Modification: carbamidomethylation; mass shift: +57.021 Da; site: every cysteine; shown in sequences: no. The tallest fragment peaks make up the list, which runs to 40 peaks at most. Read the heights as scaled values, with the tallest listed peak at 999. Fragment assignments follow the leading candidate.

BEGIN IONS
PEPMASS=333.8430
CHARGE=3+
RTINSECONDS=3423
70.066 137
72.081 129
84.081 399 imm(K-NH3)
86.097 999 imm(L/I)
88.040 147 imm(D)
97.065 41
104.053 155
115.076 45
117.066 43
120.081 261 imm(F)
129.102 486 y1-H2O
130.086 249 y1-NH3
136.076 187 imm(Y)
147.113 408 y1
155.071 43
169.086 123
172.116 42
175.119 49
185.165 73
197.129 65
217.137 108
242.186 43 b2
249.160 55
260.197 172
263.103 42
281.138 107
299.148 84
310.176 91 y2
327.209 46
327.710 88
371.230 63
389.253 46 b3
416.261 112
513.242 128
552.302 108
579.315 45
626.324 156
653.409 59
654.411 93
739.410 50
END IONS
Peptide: KIFDDAYK
Posterior probability: 99%
Mods: none
Calculated monoisotopic mass: 998.5073 Da
Precursor mass error: -0.1 ppm
Explained intensity: 57%
Species: Mus musculus
Measured neutral mass: 998.507 Da

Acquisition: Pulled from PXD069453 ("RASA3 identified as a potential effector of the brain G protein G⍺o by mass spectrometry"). In terms of species, the sample is from Mus musculus. The study asks whether activated Gαo directly binds effector proteins in the brain. Gαo complexes were immunopurified from mouse brain lysates pretreated with GDP or GTPγS, with control IgG immunoprecipitations as negative controls, in triplicate, and analysed by LC-MS/MS to find proteins enriched with active Gαo. Sample conditions: material: whole brain lysate immunoprecipitate; treatment: control IgG IP; extract: gel plug in-gel tryptic digest. The proteins had been digested by trypsin. These are HCD spectra acquired on Q Exactive Plus.